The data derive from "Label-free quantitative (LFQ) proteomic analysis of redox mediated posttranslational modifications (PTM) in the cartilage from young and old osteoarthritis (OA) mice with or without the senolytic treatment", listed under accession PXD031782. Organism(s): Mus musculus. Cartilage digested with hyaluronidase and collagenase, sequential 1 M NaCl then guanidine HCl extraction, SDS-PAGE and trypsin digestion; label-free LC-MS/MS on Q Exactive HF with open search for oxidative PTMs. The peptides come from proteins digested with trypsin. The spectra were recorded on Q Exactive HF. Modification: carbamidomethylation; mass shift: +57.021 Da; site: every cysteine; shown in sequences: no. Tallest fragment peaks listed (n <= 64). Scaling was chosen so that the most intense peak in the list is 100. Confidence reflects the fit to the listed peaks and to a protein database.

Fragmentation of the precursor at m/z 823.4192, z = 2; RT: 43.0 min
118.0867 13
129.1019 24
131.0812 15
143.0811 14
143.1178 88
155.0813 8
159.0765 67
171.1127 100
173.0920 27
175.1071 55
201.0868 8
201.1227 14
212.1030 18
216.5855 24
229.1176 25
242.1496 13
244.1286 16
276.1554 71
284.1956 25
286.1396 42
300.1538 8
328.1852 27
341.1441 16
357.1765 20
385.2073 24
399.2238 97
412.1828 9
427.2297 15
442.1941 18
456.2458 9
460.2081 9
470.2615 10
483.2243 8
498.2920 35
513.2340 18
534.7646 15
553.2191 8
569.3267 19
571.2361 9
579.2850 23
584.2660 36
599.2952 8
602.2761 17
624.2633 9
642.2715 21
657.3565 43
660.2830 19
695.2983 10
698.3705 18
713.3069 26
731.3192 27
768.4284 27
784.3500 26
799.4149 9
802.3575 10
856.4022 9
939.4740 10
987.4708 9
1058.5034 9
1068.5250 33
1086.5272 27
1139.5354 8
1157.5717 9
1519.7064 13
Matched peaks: 118.0867 is y1 | 131.0812 is internal-TG-28 | 143.0811 is internal-AA | 143.1178 is a2 | 155.0813 is internal-AT-18 | 159.0765 is internal-TG | 171.1127 is b2 | 173.0920 is internal-AT | 175.1071 is y2 | 201.0868 is internal-AE | 201.1227 is internal-LD-28 | 229.1176 is internal-LD | 244.1286 is internal-AAT | 276.1554 is y3 | 284.1956 is b3 | 286.1396 is internal-DVA | 300.1538 is internal-VAE | 328.1852 is internal-VLD | 399.2238 is b4 | 498.2920 is b5 | 569.3267 is b6 | 698.3705 is b7 | 799.4149 is b8 | 939.4740 is b10-18 | 1068.5250 is b11-18 | 1086.5272 is b11 | 1157.5717 is b12
Ranked matches:
* AVLDVAETGTEAAAATGV, almost certain
Formula: C69H116N18O28
Calculated mass: 1644.8206 Da
Precursor error: +1.9 ppm
Share of listed intensity explained: 59%
Peptide ends: one end was not made by the enzyme
Residues the ladder does not order: A1-V2, G9-E11